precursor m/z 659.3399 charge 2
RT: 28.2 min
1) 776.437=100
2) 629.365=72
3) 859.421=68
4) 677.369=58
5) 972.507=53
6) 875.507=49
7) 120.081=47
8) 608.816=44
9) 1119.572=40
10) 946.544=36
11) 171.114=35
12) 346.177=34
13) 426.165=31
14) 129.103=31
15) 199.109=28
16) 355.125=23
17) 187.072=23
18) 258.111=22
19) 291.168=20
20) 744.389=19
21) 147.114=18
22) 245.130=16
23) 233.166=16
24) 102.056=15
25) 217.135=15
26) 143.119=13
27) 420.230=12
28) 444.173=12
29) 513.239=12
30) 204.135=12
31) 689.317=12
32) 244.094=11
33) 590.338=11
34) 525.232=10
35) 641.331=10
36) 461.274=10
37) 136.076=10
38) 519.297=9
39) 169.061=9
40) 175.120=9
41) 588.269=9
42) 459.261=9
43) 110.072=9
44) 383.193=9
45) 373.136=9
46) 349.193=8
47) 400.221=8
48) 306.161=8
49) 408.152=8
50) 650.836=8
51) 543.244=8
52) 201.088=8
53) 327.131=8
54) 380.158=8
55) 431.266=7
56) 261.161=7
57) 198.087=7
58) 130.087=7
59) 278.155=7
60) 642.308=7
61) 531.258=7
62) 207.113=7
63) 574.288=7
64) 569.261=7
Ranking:
1) TPFIDDPAGLSGK (0.99)
Mods: none | Precursor mass error: +3.0 ppm | Share of listed intensity explained: 51% | Backbone bonds with an ion: 10 of 12 | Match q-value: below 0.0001 | From protein: histidine kinase (C3Y92_13130, A0A4P6HLQ6) | Precursor neutral mass: 1316.665 Da
Labelled peaks:
  629.365 y7
  859.421 y9
  972.507 y10
  120.081 immonium F
  608.816 y12(2+)
  1119.572 y11
  171.114 a2
  346.177 b3
  129.103 y1-H2O
  199.109 b2
  291.168 y3
  744.389 y8
  147.114 y1
  245.130 int. PF
  233.166 int. FI-CO
  217.135 int. PF-CO
  204.135 y2
  689.317 b6
  461.274 y5
  588.269 int. PFIDD
  459.261 b4
  431.266 a4
  261.161 int. FI
  130.087 y1-NH3
  574.288 b5

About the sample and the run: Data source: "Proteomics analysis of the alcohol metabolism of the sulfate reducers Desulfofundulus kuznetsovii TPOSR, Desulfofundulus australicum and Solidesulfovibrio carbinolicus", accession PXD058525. The sample was digested using trypsin. Spectra from Orbitrap Exploris 480, fragmentation method HCD.